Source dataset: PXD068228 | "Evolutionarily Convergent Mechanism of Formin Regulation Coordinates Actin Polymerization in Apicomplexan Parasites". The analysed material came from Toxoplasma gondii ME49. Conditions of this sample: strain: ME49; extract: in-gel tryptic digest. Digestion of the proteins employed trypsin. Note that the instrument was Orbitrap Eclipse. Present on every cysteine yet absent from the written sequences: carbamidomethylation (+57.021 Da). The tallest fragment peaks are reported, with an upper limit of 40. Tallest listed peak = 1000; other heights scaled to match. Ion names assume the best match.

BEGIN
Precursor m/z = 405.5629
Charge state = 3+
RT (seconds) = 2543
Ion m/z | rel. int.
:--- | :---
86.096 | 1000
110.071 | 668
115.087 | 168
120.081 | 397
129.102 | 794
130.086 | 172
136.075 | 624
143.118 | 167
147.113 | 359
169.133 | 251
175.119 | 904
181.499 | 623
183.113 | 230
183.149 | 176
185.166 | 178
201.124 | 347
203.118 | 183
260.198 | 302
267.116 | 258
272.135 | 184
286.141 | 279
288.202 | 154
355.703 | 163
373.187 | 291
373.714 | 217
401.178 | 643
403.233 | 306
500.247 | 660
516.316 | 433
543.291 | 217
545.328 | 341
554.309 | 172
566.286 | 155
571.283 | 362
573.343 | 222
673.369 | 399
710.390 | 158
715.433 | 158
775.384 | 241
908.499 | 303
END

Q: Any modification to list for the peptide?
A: No, none.

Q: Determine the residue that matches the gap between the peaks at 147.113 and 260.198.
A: The interval measures 113.085 and matches leucine or isoleucine (L/I), residue mass 113.084.

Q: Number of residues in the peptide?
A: Number of residues: 11.

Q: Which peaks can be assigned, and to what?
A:
147.113	y1
260.198	y2
545.328	y5
715.433	y7
272.135	b2
401.178	b3
500.247	b4
571.283	b5
286.141	b5 2+
129.102	y1-H2O
130.086	y1-NH3
543.291	a5
86.096	immonium L/I

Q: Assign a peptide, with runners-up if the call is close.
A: RDEVAVDAVLK, 0.99

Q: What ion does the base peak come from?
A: That's immonium L/I at m/z 86.096, in other words the immonium ion of leucine or isoleucine.

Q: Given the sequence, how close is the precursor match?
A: Calculated m/z 405.5628 implies an error of +0.2 ppm.

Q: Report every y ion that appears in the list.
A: y1, y2, y5 and y7.